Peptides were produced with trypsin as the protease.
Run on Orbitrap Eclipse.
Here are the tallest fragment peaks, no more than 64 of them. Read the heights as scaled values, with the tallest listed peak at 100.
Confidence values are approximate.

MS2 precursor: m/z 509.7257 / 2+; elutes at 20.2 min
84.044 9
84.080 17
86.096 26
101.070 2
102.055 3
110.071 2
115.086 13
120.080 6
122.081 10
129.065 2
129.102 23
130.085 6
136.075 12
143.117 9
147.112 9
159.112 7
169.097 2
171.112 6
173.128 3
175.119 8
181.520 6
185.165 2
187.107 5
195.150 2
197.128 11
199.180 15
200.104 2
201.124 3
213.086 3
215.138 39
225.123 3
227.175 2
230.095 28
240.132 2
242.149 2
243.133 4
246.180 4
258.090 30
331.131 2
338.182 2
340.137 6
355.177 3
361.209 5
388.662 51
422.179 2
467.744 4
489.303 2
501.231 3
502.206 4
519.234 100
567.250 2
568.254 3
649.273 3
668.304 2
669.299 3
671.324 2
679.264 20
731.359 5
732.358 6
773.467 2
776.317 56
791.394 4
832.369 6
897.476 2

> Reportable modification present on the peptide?
Yes, record carbamidomethylation on C4 and carbamidomethylation on C7.

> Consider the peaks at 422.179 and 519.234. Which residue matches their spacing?
Gap: 97.055 | Match: proline (P) | Residue mass: 97.053

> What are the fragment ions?
175.119: y(1) | 422.179: y(3) | 519.234: y(4) | 679.264: y(5) | 340.137: y(5)++ | 776.317: y(6) | 388.662: y(6)++ | 243.133: b(2) | 502.206: y(4)-NH3 | 331.131: y(5)-H2O++ | 225.123: b(2)-H2O | 102.055: a(1) | 215.138: a(2) | 230.095: internal-PC[+57.0215]-CO | 258.090: internal-PC[+57.0215] | 84.044: imm E-H2O | 86.096: imm L/I

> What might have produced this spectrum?
ELPC[+57.0215]PSC[+57.0215]R
Match probability: 0.99
Lower-ranked matches: none

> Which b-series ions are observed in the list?
b2.